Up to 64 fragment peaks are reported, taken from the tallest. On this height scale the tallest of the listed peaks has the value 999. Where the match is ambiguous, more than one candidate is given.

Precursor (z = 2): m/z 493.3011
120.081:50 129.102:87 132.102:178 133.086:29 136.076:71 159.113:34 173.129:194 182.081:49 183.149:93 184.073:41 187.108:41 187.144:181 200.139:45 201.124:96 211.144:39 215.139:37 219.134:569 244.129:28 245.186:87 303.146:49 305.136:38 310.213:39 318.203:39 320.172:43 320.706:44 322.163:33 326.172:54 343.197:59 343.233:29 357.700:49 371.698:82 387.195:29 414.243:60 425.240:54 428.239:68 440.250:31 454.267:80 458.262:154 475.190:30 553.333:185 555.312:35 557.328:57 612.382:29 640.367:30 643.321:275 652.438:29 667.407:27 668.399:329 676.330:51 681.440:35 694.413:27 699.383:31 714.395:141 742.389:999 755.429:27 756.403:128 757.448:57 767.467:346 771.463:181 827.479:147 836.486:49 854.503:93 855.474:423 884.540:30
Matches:
  TLKDPIVSI | almost certain
PTMs: none; Molecular formula: C45H80N10O14; Monoisotopic mass: 984.5855 Da; Mass error: +2.1 ppm; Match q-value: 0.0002; Protein's organism: Homo sapiens; Measured neutral mass: 984.588 Da
What each peak is: y1 = 132.102 | a2 = 187.144 | y2-H2O = 201.124 | b2 = 215.139 | y2 = 219.134 | internal PIV = 310.213 | y3 = 318.203 | internal DPI = 326.172 | b3 = 343.233 | internal DPIV = 425.240 | b4-H2O = 440.250 | internal LKDP = 454.267 | b4 = 458.262 | b5 = 555.312 | b6 = 668.399 | b7 = 767.467 | y7 = 771.463 | b8-H2O = 836.486 | b8 = 854.503 | y8 = 884.540

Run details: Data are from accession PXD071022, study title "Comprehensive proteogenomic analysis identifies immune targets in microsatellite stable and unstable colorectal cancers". The origin of the sample is Homo sapiens. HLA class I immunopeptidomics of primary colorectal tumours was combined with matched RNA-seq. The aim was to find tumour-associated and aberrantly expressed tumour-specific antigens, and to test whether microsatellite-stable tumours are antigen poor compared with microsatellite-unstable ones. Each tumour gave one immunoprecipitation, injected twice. Recorded for this sample: material: primary tumor tissue (colon); clinical group: colorectal adenocarcinoma; extract: HLA class I peptides (W6/32 immunoprecipitation). The analysis was done without digesting the sample with a protease. The spectra were recorded on Orbitrap Ascend.